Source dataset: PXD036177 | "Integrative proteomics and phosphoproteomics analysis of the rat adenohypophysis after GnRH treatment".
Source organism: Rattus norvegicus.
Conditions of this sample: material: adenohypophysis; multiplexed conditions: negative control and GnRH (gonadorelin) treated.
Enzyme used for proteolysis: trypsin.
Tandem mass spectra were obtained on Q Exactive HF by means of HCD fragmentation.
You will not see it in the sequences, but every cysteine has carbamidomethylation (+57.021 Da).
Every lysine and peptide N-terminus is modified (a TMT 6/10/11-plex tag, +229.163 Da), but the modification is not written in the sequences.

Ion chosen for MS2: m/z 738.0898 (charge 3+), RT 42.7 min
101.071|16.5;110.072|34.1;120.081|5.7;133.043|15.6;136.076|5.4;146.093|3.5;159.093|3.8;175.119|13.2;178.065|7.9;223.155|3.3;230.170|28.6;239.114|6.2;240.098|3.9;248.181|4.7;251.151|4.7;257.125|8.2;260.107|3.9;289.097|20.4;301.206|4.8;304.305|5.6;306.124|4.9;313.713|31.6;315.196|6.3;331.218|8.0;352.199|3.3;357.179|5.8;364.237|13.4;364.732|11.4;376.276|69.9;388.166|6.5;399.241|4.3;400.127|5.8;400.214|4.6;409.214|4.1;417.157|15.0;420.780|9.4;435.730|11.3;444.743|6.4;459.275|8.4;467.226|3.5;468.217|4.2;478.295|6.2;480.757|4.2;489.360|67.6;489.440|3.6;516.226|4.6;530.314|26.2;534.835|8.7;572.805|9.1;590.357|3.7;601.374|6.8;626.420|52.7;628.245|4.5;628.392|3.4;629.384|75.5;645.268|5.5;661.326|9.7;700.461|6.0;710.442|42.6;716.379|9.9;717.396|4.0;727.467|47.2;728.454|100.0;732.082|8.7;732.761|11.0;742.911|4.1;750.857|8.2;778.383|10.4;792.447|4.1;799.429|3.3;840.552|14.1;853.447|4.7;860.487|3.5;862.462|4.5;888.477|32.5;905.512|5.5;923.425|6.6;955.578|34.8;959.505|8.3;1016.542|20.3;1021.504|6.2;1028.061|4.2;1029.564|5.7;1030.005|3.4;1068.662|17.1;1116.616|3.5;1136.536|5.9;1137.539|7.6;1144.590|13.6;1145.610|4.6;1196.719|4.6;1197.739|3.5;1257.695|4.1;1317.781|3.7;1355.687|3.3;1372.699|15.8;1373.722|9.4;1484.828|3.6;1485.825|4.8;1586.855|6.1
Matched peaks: b5 = 728.454, b4 = 629.384, y1 = 376.276, y2 = 489.360, y3 = 626.420, y4 = 727.467, b5-H2O = 710.442, y6 = 955.578, Imm-H = 110.072, b6 = 888.477, y3 2+ = 313.713, whole tag = 230.170, b3 = 530.314, CQ internal = 289.097, b7 = 1016.542, y7 = 1068.662, Imm-Q = 101.071, b10 = 1372.699, Imm-C(cam) = 133.043, CQQ internal = 417.157, y5 = 840.552, b8 = 1144.590, y4 2+ = 364.237, y5 2+ = 420.780, y7 2+ = 534.835, precursor-H2O 3+ = 732.082, b2 = 459.275, QQ internal = 257.125, b1 = 331.218, VCQ internal = 388.166, TH internal = 239.114, y6 2+ = 478.295, b12 = 1586.855, a5 = 700.461, QLD internal = 357.179, b13-H2O 2+ = 853.447, HL internal = 251.151, y8 = 1196.719, VCQQ internal = 516.226, b13 2+ = 862.462, y11 2+ = 792.447, y10 2+ = 742.911, b9 = 1257.695, VC internal = 260.107, y8-NH3 2+ = 590.357, a6 = 860.487, DLTH internal = 467.226, LTH internal = 352.199, b10-NH3 = 1355.687, HL-CO internal = 223.155
Leading candidate: TQAVVCQQLDLTHLK
Posterior probability: 0.99
Modified residues: only the fixed ones
Formula: C91[13C]8H168N24[15N]2O28S
Theoretical neutral mass: 2211.2451 Da
Share of listed intensity explained: 76%
Organism: Rattus norvegicus
Observed mass: 2211.248 Da
Residues the ladder does not order: none